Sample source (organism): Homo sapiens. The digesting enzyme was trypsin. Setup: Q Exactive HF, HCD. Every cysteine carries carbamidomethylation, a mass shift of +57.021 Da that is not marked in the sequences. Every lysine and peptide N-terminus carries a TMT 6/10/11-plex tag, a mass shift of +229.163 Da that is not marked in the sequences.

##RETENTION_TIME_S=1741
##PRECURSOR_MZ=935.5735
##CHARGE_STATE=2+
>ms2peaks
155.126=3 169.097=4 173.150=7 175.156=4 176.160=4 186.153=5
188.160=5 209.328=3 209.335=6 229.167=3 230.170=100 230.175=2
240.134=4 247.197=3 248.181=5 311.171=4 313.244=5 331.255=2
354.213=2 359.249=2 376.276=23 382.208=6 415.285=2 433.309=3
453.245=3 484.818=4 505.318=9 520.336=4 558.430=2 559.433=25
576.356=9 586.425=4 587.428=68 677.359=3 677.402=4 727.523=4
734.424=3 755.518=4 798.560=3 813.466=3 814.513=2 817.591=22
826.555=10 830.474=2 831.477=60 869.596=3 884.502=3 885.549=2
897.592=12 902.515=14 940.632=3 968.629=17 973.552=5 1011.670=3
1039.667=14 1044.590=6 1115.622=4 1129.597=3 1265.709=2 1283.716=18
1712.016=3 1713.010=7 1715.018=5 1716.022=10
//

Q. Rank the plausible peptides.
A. KPAAAAAPGTAEK
Certainty: confident

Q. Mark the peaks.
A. 169.097 int(PA) | 230.170 cleaved tag | 240.134 int(PAA) | 311.171 int(PAAA) | 359.249 y1-NH3 | 376.276 y1 | 382.208 int(PAAAA) | 453.245 int(PAAAAA) | 484.818 b6++ | 505.318 y2 | 520.336 b7++ | 559.433 a1 | 576.356 y3 | 587.428 b1 | 677.402 y4 | 727.523 a3 | 734.424 y5 | 755.518 b3 | 798.560 a4 | 813.466 y6-H2O | 826.555 b4 | 831.477 y6 | 869.596 a5 | 884.502 y7-H2O | 897.592 b5 | 902.515 y7 | 940.632 a6 | 968.629 b6 | 973.552 y8 | 1011.670 a7 | 1039.667 b7 | 1044.590 y9 | 1115.622 y10 | 1265.709 y12-H2O | 1283.716 y12

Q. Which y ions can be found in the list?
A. y1, y2, y3, y4, y5, y6, y7, y8, y9, y10 and y12.

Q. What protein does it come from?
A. Serpin H1 (SERPINH1, P50454), residues 23 to 35.

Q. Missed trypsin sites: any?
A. None were missed.

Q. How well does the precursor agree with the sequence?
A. Referenced to the computed m/z of 935.5719, the error is +1.7 ppm.